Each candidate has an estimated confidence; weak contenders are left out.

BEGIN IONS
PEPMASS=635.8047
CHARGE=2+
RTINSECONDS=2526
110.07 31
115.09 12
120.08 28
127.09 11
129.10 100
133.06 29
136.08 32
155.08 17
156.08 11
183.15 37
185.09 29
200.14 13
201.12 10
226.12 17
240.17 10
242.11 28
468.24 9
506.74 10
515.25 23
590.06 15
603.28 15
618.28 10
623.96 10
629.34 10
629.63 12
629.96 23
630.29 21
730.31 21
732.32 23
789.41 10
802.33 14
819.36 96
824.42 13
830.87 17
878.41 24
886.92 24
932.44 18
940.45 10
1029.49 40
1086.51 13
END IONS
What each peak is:
603.28: y5
732.32: y6
819.36: y7
932.44: y8
1029.49: y9
515.25: y9^2+
1086.51: y10
185.09: b2
242.11: b3
824.42: b8
802.33: y7-NH3
506.74: y9-NH3^2+
226.12: internal-AGP
Putative peptide: [Acetyl]-AAGPISERNQDA 0.99
Protein: Splicing factor 3B subunit 4 (SF3B4, Q15427)
Protein positions: 2-13
Neutral mass: 1269.595 Da

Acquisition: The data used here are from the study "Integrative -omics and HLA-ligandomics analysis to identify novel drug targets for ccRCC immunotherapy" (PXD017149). The sample comes from Homo sapiens. No protease was used to prepare these peptides. Instrument: LTQ Orbitrap, HCD.